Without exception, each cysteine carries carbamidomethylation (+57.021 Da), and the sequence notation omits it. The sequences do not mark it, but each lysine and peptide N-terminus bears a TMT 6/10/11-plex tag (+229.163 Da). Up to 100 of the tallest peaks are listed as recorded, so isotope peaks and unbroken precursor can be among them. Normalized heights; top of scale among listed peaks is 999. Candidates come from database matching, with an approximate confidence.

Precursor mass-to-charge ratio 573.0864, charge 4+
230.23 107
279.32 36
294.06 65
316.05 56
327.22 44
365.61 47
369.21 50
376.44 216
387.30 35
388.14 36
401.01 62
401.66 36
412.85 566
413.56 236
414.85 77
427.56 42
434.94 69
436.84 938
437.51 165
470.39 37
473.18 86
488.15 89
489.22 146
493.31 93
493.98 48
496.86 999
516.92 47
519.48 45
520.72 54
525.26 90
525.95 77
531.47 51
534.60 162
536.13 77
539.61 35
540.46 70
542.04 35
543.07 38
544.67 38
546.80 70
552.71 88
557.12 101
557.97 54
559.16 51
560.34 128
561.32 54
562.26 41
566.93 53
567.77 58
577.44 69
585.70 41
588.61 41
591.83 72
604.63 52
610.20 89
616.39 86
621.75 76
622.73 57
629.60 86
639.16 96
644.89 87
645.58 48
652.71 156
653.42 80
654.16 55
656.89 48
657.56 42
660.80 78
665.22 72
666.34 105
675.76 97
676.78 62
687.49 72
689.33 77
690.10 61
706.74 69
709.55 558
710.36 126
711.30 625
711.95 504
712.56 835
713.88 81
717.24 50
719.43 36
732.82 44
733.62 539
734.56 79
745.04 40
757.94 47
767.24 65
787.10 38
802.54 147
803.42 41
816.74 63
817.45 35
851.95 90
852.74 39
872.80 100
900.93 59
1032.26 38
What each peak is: no ion series assigned
Ranking: unknown
Measured neutral mass: 2288.316 Da

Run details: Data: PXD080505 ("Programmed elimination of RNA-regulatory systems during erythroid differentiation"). The study's record names Homo sapiens and Mus musculus. Recorded for this sample: material: sorted blood reticulocytes; method: TMT multiplexed, SPS-MS3 with FAIMS; fraction: BPRP fraction 11. For digestion, trypsin was used. These are CID spectra. Fragment masses are of low resolution, good to about 0.5 m/z.